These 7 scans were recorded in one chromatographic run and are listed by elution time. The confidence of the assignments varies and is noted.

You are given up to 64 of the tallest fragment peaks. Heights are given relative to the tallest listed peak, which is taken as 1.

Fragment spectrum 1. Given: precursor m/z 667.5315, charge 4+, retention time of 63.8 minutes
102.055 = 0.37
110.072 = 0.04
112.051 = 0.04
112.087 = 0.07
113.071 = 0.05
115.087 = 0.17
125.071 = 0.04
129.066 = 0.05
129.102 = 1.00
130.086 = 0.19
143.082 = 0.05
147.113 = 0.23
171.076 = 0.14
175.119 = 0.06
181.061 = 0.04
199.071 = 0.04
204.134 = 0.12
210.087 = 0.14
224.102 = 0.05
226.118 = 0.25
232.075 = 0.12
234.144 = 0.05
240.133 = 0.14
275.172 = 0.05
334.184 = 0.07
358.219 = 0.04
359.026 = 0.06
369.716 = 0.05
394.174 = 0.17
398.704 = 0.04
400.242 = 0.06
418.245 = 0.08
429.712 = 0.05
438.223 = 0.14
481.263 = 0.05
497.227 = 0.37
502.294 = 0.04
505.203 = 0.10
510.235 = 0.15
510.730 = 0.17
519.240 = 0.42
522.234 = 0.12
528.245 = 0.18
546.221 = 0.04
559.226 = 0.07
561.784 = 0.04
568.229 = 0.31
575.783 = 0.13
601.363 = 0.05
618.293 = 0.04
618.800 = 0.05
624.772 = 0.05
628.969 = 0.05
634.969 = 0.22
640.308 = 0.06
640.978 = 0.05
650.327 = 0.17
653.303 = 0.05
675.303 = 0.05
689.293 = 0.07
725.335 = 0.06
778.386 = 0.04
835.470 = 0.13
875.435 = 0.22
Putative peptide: RSRPTS(ph)EGS(ph)DIESTEPQKQC(cam)SK
Match confidence: more likely than not
Other candidates: RSRPT(ph)SEGS(ph)DIESTEPQKQC(cam)SK, less likely
From protein: La-related protein 7 (LARP7, Q4G0J3)
Ion assignments for the first candidate: 102.055 Imm-E; 112.087 Imm-R-NH3; 129.102 y_1-H2O; 130.086 y_1-NH3; 147.113 y_1; 234.144 y_2; 334.184 b_6-H3PO4++; 394.174 y_3; 398.704 b_7-H3PO4++; 400.242 b_3; 429.712 y_7-NH3++; 438.223 y_7++; 505.203 y_4-NH3; 522.234 y_4; 568.229 b_10-H3PO4++; 624.772 b_11-H3PO4++; 650.327 y_5; 689.293 b_12-H3PO4++; 778.386 y_6; 875.435 y_7

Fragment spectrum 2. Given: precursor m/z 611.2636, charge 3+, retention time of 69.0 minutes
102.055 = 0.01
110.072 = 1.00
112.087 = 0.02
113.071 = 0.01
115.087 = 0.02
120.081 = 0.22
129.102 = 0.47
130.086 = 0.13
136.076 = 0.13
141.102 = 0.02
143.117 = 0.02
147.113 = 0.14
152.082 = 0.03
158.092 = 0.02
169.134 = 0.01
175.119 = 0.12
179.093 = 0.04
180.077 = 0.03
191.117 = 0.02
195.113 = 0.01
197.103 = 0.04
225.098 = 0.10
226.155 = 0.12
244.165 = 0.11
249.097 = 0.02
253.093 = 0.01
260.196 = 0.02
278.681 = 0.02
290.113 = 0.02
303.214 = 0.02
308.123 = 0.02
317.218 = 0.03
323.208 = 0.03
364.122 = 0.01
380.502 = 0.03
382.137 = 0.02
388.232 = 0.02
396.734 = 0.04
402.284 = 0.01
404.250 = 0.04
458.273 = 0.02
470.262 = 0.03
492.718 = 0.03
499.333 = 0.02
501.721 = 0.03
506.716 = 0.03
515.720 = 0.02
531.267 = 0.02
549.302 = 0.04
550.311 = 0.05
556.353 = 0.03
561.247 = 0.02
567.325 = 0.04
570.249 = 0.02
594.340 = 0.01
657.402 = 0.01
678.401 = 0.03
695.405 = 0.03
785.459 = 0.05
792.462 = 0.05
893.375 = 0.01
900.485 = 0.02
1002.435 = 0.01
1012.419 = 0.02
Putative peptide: HSGSDRSSFS(ph)HYSGLK
Match confidence: about even
Other candidates: HSGSDRSS(ph)FSHYSGLK, less likely; HSGSDRS(ph)SFSHYSGLK, less likely; HSGS(ph)DRSSFSHYSGLK, less likely
From protein: SERPINE1 mRNA-binding protein 1 (SERBP1, Q8NC51)
Ion assignments for the first candidate: 110.072 Imm-H; 112.087 Imm-R-NH3; 120.081 Imm-F; 129.102 y_1-H2O; 130.086 y_1-NH3; 136.076 Imm-Y; 147.113 y_1; 197.103 a_2; 225.098 b_2; 260.196 y_2; 290.113 internal YSG-H2O; 308.123 internal YSG; 317.218 y_3; 404.250 y_4; 515.720 b_10-H3PO4++; 549.302 y_5-H2O

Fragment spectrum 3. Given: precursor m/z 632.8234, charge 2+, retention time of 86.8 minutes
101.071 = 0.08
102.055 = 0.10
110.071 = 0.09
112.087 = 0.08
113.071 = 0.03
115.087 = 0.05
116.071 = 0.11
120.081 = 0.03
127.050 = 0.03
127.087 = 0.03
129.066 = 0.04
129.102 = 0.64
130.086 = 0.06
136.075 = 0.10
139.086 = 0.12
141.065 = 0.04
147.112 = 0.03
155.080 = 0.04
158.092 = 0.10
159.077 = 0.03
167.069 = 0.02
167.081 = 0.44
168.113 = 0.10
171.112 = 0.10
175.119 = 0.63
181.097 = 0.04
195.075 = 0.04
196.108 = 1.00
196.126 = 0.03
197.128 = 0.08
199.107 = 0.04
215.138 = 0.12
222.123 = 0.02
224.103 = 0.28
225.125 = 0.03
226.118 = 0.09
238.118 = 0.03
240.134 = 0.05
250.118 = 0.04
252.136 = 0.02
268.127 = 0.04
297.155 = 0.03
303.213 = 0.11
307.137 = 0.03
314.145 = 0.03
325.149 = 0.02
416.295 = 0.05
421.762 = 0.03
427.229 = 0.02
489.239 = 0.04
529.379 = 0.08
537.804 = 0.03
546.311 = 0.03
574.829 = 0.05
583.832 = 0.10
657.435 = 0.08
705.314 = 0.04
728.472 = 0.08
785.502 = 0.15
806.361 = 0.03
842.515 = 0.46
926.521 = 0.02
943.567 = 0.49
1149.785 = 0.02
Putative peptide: GS(ph)PTGGAQLLKR
Match confidence: almost certain
Other candidates: none in contention
Theoretical neutral mass: 1263.6337 Da | Mass error: -1.1 ppm | Bond coverage: 9 of 11 | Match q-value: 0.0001 | From protein: Ribosomal RNA processing protein 1 homolog B (RRP1B, Q14684)
Ion assignments: 101.071 Imm-Q; 112.087 Imm-R-NH3; 127.050 b_2-H3PO4; 158.092 y_1-NH3; 175.119 y_1; 224.103 b_3-H3PO4; 303.213 y_2; 314.145 internal GGAQ; 325.149 b_4-H3PO4; 416.295 y_3; 421.762 y_8++; 529.379 y_4; 583.832 precursor-H3PO4++; 657.435 y_5; 728.472 y_6; 785.502 y_7; 842.515 y_8; 943.567 y_9

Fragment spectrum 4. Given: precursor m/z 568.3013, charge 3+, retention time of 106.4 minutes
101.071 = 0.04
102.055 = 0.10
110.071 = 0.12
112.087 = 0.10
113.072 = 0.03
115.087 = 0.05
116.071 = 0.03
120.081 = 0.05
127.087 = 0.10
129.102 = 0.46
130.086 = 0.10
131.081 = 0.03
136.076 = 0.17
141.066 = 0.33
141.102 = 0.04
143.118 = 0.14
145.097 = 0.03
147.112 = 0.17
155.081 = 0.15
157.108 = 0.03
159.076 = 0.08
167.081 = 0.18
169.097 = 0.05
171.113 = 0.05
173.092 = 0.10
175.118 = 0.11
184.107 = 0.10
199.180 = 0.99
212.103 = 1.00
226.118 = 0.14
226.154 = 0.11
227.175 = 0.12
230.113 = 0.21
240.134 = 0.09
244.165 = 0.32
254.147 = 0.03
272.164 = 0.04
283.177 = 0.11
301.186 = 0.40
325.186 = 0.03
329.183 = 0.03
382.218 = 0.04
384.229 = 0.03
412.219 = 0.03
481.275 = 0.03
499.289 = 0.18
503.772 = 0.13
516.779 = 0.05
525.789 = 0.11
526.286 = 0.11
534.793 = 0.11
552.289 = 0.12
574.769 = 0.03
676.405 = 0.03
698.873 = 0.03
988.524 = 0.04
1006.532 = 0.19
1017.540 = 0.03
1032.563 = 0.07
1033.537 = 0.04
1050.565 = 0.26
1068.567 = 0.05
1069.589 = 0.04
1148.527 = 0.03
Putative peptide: LIGTAVPQRTS(ph)PTGPK
Match confidence: more likely than not
Other candidates: LIGTAVPQRT(ph)SPTGPK, less likely; LIGT(ph)AVPQRTSPTGPK, less likely
From protein: Microtubule-associated protein RP/EB family member 3 (MAPRE3, Q9UPY8)
Ion assignments for the first candidate: 101.071 Imm-Q; 112.087 Imm-R-NH3; 129.102 y_1-H2O; 130.086 y_1-NH3; 147.112 y_1; 199.180 a_2; 212.103 internal GTA-H2O; 226.154 y_2-H2O; 227.175 b_2; 230.113 internal GTA; 244.165 y_2; 283.177 y_3-H2O; 301.186 y_3; 325.186 internal VPQ; 329.183 internal GTAV; 382.218 internal PQR; 481.275 y_5-H2O; 499.289 y_5; 525.789 y_10-H3PO4++; 526.286 y_10-H3PO4++ 13C; 574.769 y_10++; 1050.565 y_10-H3PO4

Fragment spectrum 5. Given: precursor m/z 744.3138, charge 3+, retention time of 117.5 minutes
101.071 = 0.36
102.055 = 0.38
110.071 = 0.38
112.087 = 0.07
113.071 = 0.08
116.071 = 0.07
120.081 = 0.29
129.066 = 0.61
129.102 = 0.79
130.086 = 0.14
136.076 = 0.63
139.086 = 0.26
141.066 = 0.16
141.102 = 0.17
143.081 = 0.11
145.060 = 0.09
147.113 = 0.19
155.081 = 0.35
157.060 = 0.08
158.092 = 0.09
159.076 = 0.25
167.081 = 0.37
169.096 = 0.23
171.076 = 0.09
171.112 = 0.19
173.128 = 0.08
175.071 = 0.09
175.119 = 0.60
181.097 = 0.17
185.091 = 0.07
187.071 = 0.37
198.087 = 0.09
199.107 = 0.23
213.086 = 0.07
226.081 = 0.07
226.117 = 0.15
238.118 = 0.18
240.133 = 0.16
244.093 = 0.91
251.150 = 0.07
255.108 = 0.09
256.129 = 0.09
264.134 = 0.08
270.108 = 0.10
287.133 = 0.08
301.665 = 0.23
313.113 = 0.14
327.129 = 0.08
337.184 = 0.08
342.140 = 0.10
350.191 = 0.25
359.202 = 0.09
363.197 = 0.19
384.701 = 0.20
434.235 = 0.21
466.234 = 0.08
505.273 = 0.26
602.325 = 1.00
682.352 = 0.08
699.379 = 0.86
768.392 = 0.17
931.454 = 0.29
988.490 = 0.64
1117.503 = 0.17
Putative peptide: GADAGSSGGTGPTEGYS(ph)PPAASTR
Match confidence: highly likely
Other candidates: none in contention
Theoretical neutral mass: 2229.9175 Da | Mass error: +0.9 ppm | Bond coverage: 8 of 23 | From protein: Protein VCF1 (VCF1, Q969W3)
Ion assignments: 101.071 a_2; 102.055 Imm-E; 112.087 Imm-R-NH3; 129.066 b_2; 136.076 Imm-Y; 141.066 internal GT-H2O; 141.102 internal PA-CO; 143.081 internal AA; 145.060 internal GS; 155.081 internal GP; 157.060 internal SS-H2O; 158.092 y_1-NH3; 159.076 internal GT; 169.096 internal PA; 171.112 internal PT-CO; 175.071 internal SS; 175.119 y_1; 181.097 internal PT-H2O; 187.071 internal AD; 199.107 internal PT; 226.081 b_3-H2O; 238.118 internal TGP-H2O; 240.133 internal PAA; 244.093 b_3; 256.129 internal TGP; 301.665 y_6++; 337.184 internal PPAA; 350.191 y_7++; 363.197 y_3; 384.701 y_8-H3PO4++; 434.235 y_4; 466.234 y_9-H3PO4++; 505.273 y_5; 602.325 y_6; 682.352 y_7-NH3; 699.379 y_7; 768.392 y_8-H3PO4; 931.454 y_9-H3PO4; 988.490 y_10-H3PO4

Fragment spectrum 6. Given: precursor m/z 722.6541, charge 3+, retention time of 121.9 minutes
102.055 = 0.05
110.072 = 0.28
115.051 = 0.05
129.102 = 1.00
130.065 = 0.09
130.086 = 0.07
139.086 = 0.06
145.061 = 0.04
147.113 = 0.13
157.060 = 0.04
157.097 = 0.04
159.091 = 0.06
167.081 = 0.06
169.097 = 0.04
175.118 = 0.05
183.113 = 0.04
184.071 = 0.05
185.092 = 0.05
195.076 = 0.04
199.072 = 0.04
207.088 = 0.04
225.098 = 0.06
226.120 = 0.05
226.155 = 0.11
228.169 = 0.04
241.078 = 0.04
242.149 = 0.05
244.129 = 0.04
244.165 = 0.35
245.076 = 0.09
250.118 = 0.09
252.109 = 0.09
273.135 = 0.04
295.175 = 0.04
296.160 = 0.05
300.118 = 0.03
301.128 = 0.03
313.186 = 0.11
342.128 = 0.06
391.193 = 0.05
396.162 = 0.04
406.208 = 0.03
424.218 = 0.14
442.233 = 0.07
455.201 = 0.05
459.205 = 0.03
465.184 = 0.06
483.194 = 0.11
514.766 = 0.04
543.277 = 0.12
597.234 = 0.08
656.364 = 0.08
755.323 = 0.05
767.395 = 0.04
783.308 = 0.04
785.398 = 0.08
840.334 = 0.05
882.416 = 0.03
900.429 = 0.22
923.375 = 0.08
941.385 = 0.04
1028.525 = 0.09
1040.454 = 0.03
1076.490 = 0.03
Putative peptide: GGSGSHNWGTVKDELTES(ph)PK
Match confidence: almost certain
Other candidates: none in contention
Theoretical neutral mass: 2164.9426 Da | Mass error: -1.0 ppm | Bond coverage: 9 of 19 | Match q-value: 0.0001 | From protein: SERPINE1 mRNA-binding protein 1 (SERBP1, Q8NC51)
Ion assignments: 102.055 Imm-E; 110.072 Imm-H; 115.051 b_2; 129.102 y_1-H2O; 130.086 y_1-NH3; 145.061 internal GS; 147.113 y_1; 157.097 y_3-H3PO4++; 159.091 Imm-W; 184.071 b_3-H2O; 207.088 internal SH-H2O; 225.098 internal SH; 226.155 y_2-H2O; 228.169 internal VK; 244.129 internal KD; 244.165 y_2; 245.076 internal DE; 252.109 internal HN; 273.135 internal NW-CO; 301.128 internal NW; 313.186 y_3-H3PO4; 396.162 internal GSHN; 442.233 y_4-H3PO4; 455.201 a_6; 459.205 internal DELT; 465.184 b_6-H2O; 483.194 b_6; 514.766 y_9-H3PO4++; 543.277 y_5-H3PO4; 597.234 b_7; 656.364 y_6-H3PO4; 755.323 a_8; 783.308 b_8; 785.398 y_7-H3PO4; 840.334 b_9; 900.429 y_8-H3PO4; 923.375 b_10-H2O; 941.385 b_10; 1028.525 y_9-H3PO4; 1040.454 b_11

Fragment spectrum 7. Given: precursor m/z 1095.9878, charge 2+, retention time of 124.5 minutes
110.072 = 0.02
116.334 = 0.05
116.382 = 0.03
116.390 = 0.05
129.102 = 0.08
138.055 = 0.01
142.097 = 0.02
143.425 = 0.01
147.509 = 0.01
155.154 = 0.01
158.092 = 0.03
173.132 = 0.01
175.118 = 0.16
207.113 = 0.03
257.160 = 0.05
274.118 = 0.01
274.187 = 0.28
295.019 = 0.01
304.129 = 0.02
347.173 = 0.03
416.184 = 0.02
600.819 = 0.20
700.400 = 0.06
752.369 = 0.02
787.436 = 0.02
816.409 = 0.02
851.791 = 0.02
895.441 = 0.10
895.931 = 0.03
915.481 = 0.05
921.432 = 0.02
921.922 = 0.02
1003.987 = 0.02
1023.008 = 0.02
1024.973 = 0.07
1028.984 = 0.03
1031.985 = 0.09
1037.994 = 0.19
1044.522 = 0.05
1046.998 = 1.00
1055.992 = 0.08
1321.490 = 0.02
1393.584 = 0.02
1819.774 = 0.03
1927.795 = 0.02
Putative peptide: SFS(ph)ASQSTDREGASPVTEVR
Match confidence: about even
Other candidates: S(ph)FSASQSTDREGASPVTEVR, less likely
From protein: Zinc finger and BTB domain-containing protein 21 (ZBTB21, Q9ULJ3)
Ion assignments for the first candidate: 158.092 y_1-NH3; 175.118 y_1; 207.113 a_2; 257.160 y_2-NH3; 274.187 y_2; 304.129 b_3-H3PO4; 600.819 y_11++; 700.400 y_6; 752.369 y_14++; 787.436 y_7; 816.409 y_15++; 895.441 y_17++; 915.481 y_9; 1044.522 y_10; 1046.998 precursor-H3PO4++; 1393.584 b_14-H3PO4; 1819.774 b_18-H3PO4

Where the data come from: Organism of origin: Homo sapiens. Conditions of this sample: health: multiple myeloma; strain: MM.1S; extract: phosphopeptide enrichment (Fe3+-IMAC). Digestion was done with trypsin. The measurements used Q Exactive Plus as the mass spectrometer and HCD for fragmentation.